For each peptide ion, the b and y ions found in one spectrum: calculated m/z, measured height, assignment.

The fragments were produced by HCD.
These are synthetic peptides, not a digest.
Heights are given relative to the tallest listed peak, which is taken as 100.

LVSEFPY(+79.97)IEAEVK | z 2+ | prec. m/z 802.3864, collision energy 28
147.113 4 y1
213.160 23 b2
246.181 7 y2
300.192 8 b3
429.234 10 b4
446.261 5 y4
514.739 46 y8(2+)
575.304 4 y5
576.303 4 b5
588.273 37 y9(2+)
688.388 3 y6
931.417 5 y7
1028.470 100 y8
1029.469 48 b8
1158.512 1 b9
1175.538 34 y9
1304.581 3 y10
1391.613 26 y11

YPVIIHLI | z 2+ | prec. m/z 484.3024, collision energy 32
132.102 6 y1
245.186 23 y2
261.123 28 b2
360.192 7 b3
362.213 19 b6(2+)
382.245 64 y3
402.771 100 y7(2+)
473.276 10 b4
495.329 22 y4
586.360 11 b5
608.413 52 y5
707.481 41 y6
723.419 17 b6
804.534 20 y7
836.503 2 b7

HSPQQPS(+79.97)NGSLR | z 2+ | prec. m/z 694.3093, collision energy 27
175.119 5 y1
225.098 100 b2
288.203 1 y2
432.257 2 y4
450.210 4 b4
546.299 7 y5
578.268 27 b5
582.264 23 y10(2+)
625.780 19 y11(2+)
810.351 20 y7
1163.521 52 y10
1250.552 4 y11

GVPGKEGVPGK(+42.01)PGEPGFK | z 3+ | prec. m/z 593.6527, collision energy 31
147.113 4 y1
157.097 7 b2
366.190 31 y7(2+)
448.255 35 y4
451.243 3 y8(2+)
528.280 26 y10(2+)
568.309 42 b6
577.298 2 y5
634.320 9 y6
724.399 12 b8
731.372 100 y7
763.404 2 y15(2+)
811.930 20 y16(2+)
901.478 2 y8
958.499 6 y9
1048.579 1 b11
1055.552 21 y10

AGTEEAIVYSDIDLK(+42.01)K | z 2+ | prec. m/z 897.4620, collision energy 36
147.113 8 y1
230.114 16 b3
317.218 100 y2
359.156 7 b4
430.302 45 y3
488.199 10 b5
545.329 38 y4
559.236 24 b6
658.413 25 y5
773.440 10 y6
860.472 34 y7
1023.536 58 y8
1122.604 48 y9
1235.688 27 y10
1306.725 10 y11

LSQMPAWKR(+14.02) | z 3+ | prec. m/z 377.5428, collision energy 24
189.135 9 y1
201.123 10 b2
252.158 1 y3(2+)
317.230 5 y2
329.182 3 b3
336.203 35 y5(2+)
401.723 26 y6(2+)
465.753 7 y7(2+)
503.309 8 y3
509.269 77 y8(2+)
574.346 7 y4
671.399 100 y5
802.439 23 y6

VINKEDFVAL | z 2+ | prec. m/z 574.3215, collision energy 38
132.102 100 y1
203.139 74 y2
213.160 25 b2
327.203 11 b3
350.187 2 b6(2+)
455.298 9 b4
468.245 2 y8(2+)
584.340 13 b5
699.367 34 b6
846.436 36 b7
935.483 2 y8
945.504 4 b8

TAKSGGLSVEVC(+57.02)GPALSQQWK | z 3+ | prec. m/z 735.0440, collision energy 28
147.113 13 y1
173.092 6 b2
301.187 2 b3
333.192 18 y2
351.693 3 b8(2+)
401.227 7 b9(2+)
461.251 9 y3
465.748 42 b10(2+)
479.261 58 y8(2+)
502.262 2 b6
507.772 19 y9(2+)
515.282 3 b11(2+)
587.787 31 y10(2+)
589.309 12 y4
595.298 2 b12(2+)
615.346 15 b7
623.808 3 b13(2+)
637.322 9 y11(2+)
676.341 69 y5
702.378 21 b8
789.425 40 y6
801.446 31 b9
860.462 19 y7
930.489 67 b10
957.515 76 y8
1014.537 100 y9
1029.557 32 b11
1174.567 72 y10
1189.588 10 b12
1246.610 13 b13
1273.636 12 y11

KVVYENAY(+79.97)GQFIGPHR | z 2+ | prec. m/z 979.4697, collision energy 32
175.119 28 y1
228.171 7 b2
327.239 34 b3
409.231 25 y3
466.252 100 y4
490.302 16 b4
579.336 24 y5
619.345 21 b5
670.301 5 y11(2+)
726.405 28 y6
733.388 7 b6
734.822 7 y12(2+)
804.425 14 b7
816.354 15 y13(2+)
854.463 8 y7
865.888 30 y14(2+)
911.485 51 y8
915.422 8 y15(2+)
1047.455 13 b8
1154.514 48 y9
1225.551 48 y10
1232.535 8 b10
1339.594 60 y11
1379.603 6 b11
1468.637 26 y12
1492.687 11 b12
1631.700 31 y13
1730.769 10 y14

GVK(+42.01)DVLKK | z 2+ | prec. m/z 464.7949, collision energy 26
147.113 24 y1
157.097 25 b2
275.208 18 y2
327.203 20 b3
386.750 78 y6(2+)
388.292 10 y3
436.284 18 y7(2+)
442.230 11 b4
487.360 15 y4
541.298 13 b5
602.387 49 y5
654.382 10 b6
772.493 100 y6
782.477 2 b7

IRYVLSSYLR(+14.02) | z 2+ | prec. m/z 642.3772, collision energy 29
189.135 82 y1
270.192 38 b2
433.256 7 b3
585.835 8 y9(2+)
639.346 31 y5
752.430 41 y6
819.472 16 b7
851.499 21 y7
982.536 39 b8
1014.562 100 y8
1095.620 51 b9

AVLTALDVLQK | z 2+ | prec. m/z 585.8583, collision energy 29
147.113 9 y1
171.113 68 b2
275.171 13 y2
284.197 23 b3
385.245 13 b4
388.255 15 y3
444.263 3 y8(2+)
456.282 6 b5
487.324 14 y4
500.806 9 y9(2+)
602.351 27 y5
684.393 3 b7
715.435 51 y6
783.461 3 b8
786.472 79 y7
887.520 100 y8
1000.604 67 y9

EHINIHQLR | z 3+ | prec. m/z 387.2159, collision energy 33
175.119 100 y1
267.109 27 b2
277.164 25 y4(2+)
288.203 31 y2
333.706 8 y5(2+)
372.693 5 b6(2+)
380.193 9 b3
390.727 12 y6(2+)
416.262 77 y3
447.269 5 y7(2+)
494.236 7 b4
553.320 65 y4
666.405 12 y5
780.448 24 y6